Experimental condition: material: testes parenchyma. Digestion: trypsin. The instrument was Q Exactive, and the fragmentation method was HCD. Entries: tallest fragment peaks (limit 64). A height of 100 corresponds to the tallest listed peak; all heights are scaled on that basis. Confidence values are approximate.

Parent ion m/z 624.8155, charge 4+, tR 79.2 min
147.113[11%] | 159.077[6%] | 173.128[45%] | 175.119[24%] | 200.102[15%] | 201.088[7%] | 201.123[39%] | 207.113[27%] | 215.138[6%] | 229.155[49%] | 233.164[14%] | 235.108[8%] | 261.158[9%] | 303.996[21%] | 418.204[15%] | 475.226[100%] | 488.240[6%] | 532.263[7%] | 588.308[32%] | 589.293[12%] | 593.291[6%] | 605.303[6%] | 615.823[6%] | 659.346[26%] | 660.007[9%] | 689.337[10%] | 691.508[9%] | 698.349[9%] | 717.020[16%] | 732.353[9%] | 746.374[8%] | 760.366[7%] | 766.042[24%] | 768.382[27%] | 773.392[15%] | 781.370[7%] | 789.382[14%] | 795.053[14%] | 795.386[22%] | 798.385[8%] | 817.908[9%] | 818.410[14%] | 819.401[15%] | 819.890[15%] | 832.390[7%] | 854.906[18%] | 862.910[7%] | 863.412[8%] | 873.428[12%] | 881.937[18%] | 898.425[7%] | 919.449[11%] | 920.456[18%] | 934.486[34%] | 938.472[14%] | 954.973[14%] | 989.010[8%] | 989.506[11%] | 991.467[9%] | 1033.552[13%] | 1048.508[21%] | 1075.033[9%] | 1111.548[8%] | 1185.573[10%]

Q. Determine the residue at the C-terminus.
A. Arginine (R).

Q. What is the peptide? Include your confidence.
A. LSFGDTLQVHNVHGAFNALGGADR (0.99)

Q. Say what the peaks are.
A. 175.119 -> y1; 418.204 -> y4; 475.226 -> y5; 588.308 -> y6; 659.346 -> y7; 773.392 -> y8; 920.456 -> y9; 1048.508 -> y11; 1185.573 -> y12; 593.291 -> y12^2; 768.382 -> y15^2; 817.908 -> y16^2; 881.937 -> y17^2; 938.472 -> y18^2; 989.010 -> y19^2; 1075.033 -> y21^2; 717.020 -> y21^3; 766.042 -> y22^3; 795.053 -> y23^3; 201.123 -> b2; 919.449 -> b17^2; 954.973 -> b18^2; 873.428 -> y17-NH3^2; 173.128 -> a2; 207.113 -> internal SF-CO; 215.138 -> internal TL; 235.108 -> internal SF; 795.386 -> y23^3 M+1; 818.410 -> y16^2 M+1; 989.506 -> y19^2 M+1

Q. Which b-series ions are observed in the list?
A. b2, b17 and b18.

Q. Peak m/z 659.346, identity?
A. For m/z 659.346, the assignment is y7: the last 7 residues (ALGGADR), charge 1+.

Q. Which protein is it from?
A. Endoplasmic reticulum-Golgi intermediate compartment protein (ERGIC1, A0AAA9T3D4), residues 157 to 180.